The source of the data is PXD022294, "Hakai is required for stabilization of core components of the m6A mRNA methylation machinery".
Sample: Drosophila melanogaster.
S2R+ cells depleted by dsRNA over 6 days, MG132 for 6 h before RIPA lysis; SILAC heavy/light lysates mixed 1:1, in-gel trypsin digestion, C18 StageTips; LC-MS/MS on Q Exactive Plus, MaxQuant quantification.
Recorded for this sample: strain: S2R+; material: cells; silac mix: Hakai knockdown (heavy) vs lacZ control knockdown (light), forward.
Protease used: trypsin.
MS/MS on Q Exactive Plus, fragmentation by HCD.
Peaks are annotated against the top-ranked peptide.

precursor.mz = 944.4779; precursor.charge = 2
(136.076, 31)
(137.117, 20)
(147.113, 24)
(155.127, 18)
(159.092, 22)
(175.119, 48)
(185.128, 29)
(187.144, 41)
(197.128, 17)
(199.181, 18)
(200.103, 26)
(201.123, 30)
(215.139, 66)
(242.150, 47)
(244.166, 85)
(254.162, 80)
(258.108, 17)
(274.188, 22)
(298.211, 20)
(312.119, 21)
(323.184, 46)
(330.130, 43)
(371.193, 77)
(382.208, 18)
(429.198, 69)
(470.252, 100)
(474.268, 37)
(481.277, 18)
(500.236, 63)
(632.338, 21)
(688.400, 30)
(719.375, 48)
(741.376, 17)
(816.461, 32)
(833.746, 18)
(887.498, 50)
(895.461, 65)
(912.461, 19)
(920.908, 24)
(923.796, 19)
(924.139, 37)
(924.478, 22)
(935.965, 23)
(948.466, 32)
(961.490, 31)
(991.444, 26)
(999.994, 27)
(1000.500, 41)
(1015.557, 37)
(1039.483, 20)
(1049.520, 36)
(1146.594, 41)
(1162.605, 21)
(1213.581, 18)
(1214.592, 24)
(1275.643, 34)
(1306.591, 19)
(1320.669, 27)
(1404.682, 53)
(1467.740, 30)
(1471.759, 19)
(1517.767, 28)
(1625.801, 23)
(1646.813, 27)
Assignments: 175.119 (y1), 242.150 (b2), 274.188 (y2), 371.193 (b3), 474.268 (y4), 500.236 (int(QEIE)), 688.400 (y6), 816.461 (y7), 887.498 (y8), 935.965 (precursor-NH3^2+), 1015.557 (y9), 1146.594 (y10), 1275.643 (y11), 1404.682 (y12), 1517.767 (y13), 1646.813 (y14)
Rank 1: IQEIEEMQAQTIAEVR - very high
Elemental formula: C79H134N22O29S
Monoisotopic mass: 1886.9408 Da
Precursor error: +0.2 ppm
Backbone bonds with an ion: 12 of 15
Stretches of unproven order: I1-Q2, T11-I12, A13-E14